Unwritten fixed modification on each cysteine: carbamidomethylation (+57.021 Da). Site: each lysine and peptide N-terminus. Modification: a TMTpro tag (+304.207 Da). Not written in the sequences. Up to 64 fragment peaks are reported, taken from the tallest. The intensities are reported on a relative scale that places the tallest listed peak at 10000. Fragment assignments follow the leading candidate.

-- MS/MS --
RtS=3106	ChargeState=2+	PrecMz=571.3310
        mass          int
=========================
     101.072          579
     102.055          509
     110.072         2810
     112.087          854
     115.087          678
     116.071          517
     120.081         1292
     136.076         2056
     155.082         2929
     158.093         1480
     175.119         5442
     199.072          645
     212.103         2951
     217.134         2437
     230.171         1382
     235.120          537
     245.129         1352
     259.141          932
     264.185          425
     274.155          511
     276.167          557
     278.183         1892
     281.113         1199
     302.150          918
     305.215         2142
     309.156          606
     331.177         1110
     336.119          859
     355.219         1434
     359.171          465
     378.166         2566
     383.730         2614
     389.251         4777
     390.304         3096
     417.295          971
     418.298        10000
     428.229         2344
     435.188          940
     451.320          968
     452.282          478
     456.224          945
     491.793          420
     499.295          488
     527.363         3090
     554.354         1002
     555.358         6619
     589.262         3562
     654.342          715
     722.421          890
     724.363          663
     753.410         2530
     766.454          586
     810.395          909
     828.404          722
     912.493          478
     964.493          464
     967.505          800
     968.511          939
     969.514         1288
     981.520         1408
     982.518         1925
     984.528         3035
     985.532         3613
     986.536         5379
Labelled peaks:
175.119	y1 +R
276.167	y2 +T
389.251	y3 +L
724.363	y6 +YGD
418.298	b1 +L
753.410	b4 +YGD
158.093	y1-NH3
259.141	y2-NH3
390.304	a1
336.119	internal YGD
112.087	Imm-R-NH3
136.076	Imm-Y
305.215	cleaved tag
Shortlist:
1. LYGDLTR (prob. 0.60)
2. IYGDITR (prob. 0.35)
Observed mass: 1140.647 Da

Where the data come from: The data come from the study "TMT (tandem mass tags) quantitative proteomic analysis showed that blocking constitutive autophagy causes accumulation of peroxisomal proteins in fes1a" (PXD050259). The sample analysed here came from Arabidopsis thaliana. Nine-day-old seedlings were lysed in SDT buffer, digested with trypsin by FASP, and 100 µg peptides per sample were TMT-labelled. The pooled peptides were fractionated and analysed by LC-MS/MS on a Q Exactive HF. The sample: material: seedlings; medium: MS solid medium. The proteins underwent trypsin digestion. The spectra come from Q Exactive HF, and fragmentation was by HCD.